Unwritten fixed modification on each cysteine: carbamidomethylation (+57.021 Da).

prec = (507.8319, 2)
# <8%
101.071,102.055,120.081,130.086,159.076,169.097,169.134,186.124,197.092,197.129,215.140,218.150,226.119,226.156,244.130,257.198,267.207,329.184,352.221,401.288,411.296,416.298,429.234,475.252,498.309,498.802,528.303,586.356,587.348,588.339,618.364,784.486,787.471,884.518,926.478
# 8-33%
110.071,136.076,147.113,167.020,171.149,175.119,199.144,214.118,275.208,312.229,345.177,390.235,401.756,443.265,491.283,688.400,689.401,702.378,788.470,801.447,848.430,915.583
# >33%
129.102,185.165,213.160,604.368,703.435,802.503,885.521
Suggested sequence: VLVVLTDKK (tentative, 50%) / VIVVITDKK (tentative, 50%)
Fragment assignments (top candidate):
y1	147.113
y2	275.208
y3	390.235
y4	491.283
y5	604.368
y6	703.435
y6^2	352.221
y7	802.503
y7^2	401.756
y8	915.583
b2	213.160
b3	312.229
b4	411.296
y1-18	129.102
y1-17	130.086
y2-18	257.198
y5-18	586.356
y7-18	784.486
a2	185.165
internal-VV-28	171.149
internal-LT-18	197.129
internal-VV	199.144
internal-LT	215.140
internal-DK	244.130
internal-TDK	345.177
internal-VLTD	429.234

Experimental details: The sample: organism: Dichocoenia stokesii; material: coral nubbin (tissue with skeleton). Proteins were subjected to digestion with trypsin. Which instrument? Orbitrap Fusion Lumos.